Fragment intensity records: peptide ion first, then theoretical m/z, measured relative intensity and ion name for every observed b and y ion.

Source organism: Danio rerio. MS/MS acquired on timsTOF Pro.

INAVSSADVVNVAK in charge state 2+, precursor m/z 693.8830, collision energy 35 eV
{218.1499, 2046} y2
{228.1343, 8256} b2
{299.1714, 9999} b3
{317.2183, 2878} y3
{398.2398, 3484} b4
{431.2613, 7045} y4
{485.2718, 3181} b5
{530.3297, 3029} y5
{629.3981, 682} y6
{744.4250, 4243} y7
{758.3679, 1666} b8
{815.4622, 1970} y8
{902.4942, 757} y9
{989.5262, 1666} y10
{1070.5476, 2197} b11
{1088.5946, 2727} y11
{1159.6317, 5683} y12
{1169.6161, 682} b12

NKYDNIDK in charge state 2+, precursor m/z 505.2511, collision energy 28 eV
{243.1452, 3708} b2
{262.1397, 5302} y2
{375.2238, 4836} y3
{406.2085, 9013} b3
{489.2667, 5024} y4
{521.2354, 3662} b4
{604.2937, 5117} y5
{635.2784, 3520} b5
{748.3624, 986} b6
{767.3570, 9999} y6
{863.3893, 1409} b7
{895.4520, 516} y7

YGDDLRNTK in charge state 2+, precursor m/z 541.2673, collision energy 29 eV
{221.0921, 1150} b2
{248.1605, 1250} y2
{336.1190, 2500} b3
{362.2034, 2325} y3
{451.1460, 3100} b4
{518.3045, 3474} y4
{564.2300, 625} b5
{631.3886, 3225} y5
{720.3311, 1075} b6
{746.4155, 4025} y6
{834.3741, 1350} b7
{861.4424, 3501} y7
{918.4639, 9999} y8
{935.4218, 1150} b8

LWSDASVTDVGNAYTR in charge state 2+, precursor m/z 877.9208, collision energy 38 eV
{300.1707, 8612} b2
{387.2027, 5537} b3
{439.2299, 7538} y3
{502.2296, 4921} b4
{510.2671, 9999} y4
{573.2667, 3383} b5
{624.3100, 2768} y5
{660.2988, 6152} b6
{681.3315, 4614} y6
{759.3672, 3999} b7
{780.3999, 3999} y7
{860.4149, 3845} b8
{895.4268, 6459} y8
{975.4418, 5844} b9
{996.4745, 3076} y9
{1182.5750, 4768} y11
{1316.6117, 3537} b13
{1455.6710, 5078} y14

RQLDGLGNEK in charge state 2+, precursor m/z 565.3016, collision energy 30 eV
{276.1554, 1843} y2
{285.1670, 1843} b2
{390.1983, 1152} y3
{398.2510, 1106} b3
{447.2198, 2442} y4
{513.2780, 9999} b4
{560.3038, 1752} y5
{570.2994, 6035} b5
{617.3253, 2673} y6
{683.3835, 2489} b6
{732.3522, 1843} y7
{740.4050, 3364} b7
{845.4363, 1060} y8
{854.4479, 2995} b8
{973.4949, 507} y9
{983.4905, 2396} b9